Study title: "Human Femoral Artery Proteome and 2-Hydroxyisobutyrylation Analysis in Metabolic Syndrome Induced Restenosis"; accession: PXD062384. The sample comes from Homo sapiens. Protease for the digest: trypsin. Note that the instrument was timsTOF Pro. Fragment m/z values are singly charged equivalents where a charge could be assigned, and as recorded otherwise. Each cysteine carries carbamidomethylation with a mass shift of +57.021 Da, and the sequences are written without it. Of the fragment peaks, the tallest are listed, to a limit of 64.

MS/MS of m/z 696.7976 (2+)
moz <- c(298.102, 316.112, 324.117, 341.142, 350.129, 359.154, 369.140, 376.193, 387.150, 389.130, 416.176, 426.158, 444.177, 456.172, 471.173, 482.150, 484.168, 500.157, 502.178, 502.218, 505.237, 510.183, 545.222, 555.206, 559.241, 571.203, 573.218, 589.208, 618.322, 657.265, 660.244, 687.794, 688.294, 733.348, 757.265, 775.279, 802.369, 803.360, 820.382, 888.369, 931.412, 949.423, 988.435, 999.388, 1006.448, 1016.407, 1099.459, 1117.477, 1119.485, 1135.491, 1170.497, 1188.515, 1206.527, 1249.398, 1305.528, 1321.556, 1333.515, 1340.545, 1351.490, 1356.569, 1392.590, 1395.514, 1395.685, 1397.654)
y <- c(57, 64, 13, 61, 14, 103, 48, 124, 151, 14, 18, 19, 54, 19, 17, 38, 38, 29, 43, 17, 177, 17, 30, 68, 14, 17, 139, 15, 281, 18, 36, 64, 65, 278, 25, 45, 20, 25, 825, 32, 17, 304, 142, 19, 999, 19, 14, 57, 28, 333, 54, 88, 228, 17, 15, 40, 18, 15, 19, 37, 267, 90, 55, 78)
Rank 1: ADAEGESDLENSR (confident)
Modified residues: none
Mass error: +0.4 ppm
Intensity explained: 85%
Bond coverage: 10 of 12
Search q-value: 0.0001
From protein: Talin-1 (TLN1, Q9Y490)
Residues: 842-854
Taxon: Homo sapiens
Observed mass: 1391.581 Da
Peak identities: 376.19 is y(3), 505.24 is y(4), 618.32 is y(5), 733.35 is y(6), 820.38 is y(7), 949.42 is y(8), 1006.45 is y(9), 1135.49 is y(10), 1206.53 is y(11), 1321.56 is y(12), 387.15 is b(4), 444.18 is b(5), 573.22 is b(6), 660.24 is b(7), 775.28 is b(8), 888.37 is b(9), 802.37 is y(7)-H2O, 803.36 is y(7)-NH3, 931.41 is y(8)-H2O, 988.44 is y(9)-H2O, 1117.48 is y(10)-H2O, 559.24 is y(10)-H2O++, 1188.52 is y(11)-H2O, 369.14 is b(4)-H2O, 426.16 is b(5)-H2O, 555.21 is b(6)-H2O, 757.27 is b(8)-H2O, 999.39 is b(10)-H2O, 359.15 is a(4), 416.18 is a(5), 545.22 is a(6), 687.79 is parent-H2O++, 688.29 is parent-NH3++, 1392.59 is parent, 389.13 is int. GESD